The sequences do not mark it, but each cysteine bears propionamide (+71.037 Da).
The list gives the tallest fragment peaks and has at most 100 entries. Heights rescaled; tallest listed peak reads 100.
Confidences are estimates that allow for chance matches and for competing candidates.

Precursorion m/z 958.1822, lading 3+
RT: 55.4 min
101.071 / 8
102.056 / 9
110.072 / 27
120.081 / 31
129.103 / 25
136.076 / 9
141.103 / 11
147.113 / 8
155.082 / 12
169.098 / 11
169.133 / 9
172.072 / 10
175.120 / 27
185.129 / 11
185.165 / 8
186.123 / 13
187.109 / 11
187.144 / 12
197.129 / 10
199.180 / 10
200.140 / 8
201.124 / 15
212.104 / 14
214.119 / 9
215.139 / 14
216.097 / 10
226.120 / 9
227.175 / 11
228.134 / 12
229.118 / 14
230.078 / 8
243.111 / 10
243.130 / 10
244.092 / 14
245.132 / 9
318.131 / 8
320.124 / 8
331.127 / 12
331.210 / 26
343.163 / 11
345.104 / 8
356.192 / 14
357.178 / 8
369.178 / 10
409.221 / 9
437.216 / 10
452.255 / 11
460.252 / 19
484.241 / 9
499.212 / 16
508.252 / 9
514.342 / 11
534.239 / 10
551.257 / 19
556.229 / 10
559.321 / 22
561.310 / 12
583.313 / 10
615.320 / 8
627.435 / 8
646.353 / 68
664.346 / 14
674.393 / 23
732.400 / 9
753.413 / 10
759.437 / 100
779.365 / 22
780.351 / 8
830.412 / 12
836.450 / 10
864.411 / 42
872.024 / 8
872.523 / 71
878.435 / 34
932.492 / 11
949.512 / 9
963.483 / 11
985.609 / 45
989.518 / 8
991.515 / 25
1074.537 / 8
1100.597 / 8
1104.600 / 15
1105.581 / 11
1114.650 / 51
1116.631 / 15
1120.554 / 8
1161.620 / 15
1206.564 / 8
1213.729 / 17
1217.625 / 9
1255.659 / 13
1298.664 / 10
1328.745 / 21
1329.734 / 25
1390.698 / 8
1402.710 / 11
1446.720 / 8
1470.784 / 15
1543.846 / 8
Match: LKDFGITTDLGPASQDVELIISVEGVR
Probability: 99%
Alternative assignments: n/a
Calculated monoisotopic mass: 2871.5230 Da
Precursor error: +0.6 ppm
Matched intensity: 44%
Fragment matches:
175.120  y1
331.210  y3
460.252  y4
559.321  y5
646.353  y6
759.437  y7
872.523  y8
985.609  y9
1114.650  y10
1213.729  y11
1328.745  y12
1543.846  y14
561.310  b5
674.393  b6
991.515  b9
1104.600  b10
1161.620  b11
830.412  b16 2+
1105.581  b21-NH3 2+
226.120  internal GPA
318.131  internal TTD
320.124  internal DFG
331.127  internal SQD
343.163  internal QDV
101.071  imm Q
102.056  imm E
120.081  imm F
Probable co-eluting peptide: AAFETLVAPVTGEVVALDQVPDEAFASK (3+), giving y1 147.113, y4 452.255, b7 732.400, y8 864.411, y9 963.483, b11 1100.597, y11 1206.564, y13 1390.698

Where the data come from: Proteins were cut into peptides with trypsin. Data were collected on Q Exactive.